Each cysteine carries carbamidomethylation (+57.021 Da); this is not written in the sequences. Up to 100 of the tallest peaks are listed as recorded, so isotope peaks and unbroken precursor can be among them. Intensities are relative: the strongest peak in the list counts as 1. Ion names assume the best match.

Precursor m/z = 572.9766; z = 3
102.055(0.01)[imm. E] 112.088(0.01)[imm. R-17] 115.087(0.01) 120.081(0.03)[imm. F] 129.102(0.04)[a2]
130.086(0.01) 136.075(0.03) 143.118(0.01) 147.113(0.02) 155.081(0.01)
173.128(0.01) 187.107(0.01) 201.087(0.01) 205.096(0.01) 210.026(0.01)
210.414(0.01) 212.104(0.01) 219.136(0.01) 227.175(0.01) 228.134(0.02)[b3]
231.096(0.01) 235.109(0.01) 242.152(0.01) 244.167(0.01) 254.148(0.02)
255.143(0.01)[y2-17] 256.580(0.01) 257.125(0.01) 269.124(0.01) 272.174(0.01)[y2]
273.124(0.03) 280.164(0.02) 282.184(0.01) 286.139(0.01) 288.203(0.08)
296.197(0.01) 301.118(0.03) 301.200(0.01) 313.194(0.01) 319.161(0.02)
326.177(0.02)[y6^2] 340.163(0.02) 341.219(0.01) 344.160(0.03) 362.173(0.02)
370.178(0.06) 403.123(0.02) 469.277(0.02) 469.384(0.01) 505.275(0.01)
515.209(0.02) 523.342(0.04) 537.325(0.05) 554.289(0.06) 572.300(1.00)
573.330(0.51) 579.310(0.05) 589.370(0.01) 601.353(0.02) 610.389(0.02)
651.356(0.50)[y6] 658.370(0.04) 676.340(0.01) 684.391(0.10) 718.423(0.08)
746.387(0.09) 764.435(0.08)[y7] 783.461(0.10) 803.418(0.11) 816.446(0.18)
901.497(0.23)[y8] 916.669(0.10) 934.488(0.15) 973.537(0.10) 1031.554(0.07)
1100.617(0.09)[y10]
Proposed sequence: VGAEFLAQHLPPGQPR
ID confidence: fairly high, 90%
Modifications: none; Chemical formula: C78H121N23O21; Share of listed intensity explained: 22%; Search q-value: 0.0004; Protein match: Aspartate aminotransferase (CHLRE_09g387726v5, A8J129); Protein positions: 134-149

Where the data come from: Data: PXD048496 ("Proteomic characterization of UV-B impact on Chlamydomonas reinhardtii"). Material from Chlamydomonas reinhardtii was analysed. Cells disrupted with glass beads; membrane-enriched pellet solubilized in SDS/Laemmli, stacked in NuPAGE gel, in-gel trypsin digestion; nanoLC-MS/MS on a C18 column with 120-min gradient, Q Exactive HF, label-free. The sample: material: cells, membrane-enriched pellet; treatment: UV-B; time: 16 h; medium: High Salt Medium. Digestion protease: trypsin. Instrument = Q Exactive HF.